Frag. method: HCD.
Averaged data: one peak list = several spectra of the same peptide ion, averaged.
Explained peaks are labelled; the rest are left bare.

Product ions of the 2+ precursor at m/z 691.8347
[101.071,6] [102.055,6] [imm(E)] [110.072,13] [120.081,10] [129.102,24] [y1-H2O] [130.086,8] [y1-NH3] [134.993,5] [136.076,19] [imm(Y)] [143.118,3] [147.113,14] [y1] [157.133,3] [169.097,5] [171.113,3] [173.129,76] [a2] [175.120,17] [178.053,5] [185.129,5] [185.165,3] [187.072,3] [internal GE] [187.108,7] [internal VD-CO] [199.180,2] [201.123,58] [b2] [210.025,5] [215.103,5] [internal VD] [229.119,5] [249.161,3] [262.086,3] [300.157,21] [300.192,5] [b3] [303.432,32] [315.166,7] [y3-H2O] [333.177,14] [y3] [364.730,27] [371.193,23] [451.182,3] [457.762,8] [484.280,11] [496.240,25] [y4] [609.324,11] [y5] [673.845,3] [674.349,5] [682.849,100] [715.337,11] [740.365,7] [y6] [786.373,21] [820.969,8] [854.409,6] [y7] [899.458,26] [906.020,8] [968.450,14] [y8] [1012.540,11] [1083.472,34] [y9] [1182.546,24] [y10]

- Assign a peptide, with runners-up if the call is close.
  1. SLVDNNMIYGEK | confident

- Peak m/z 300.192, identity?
  m/z 300.192 is labelled b3, which refers to the first 3 residues (SLV), charge 1+.

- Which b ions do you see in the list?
  b2 and b3.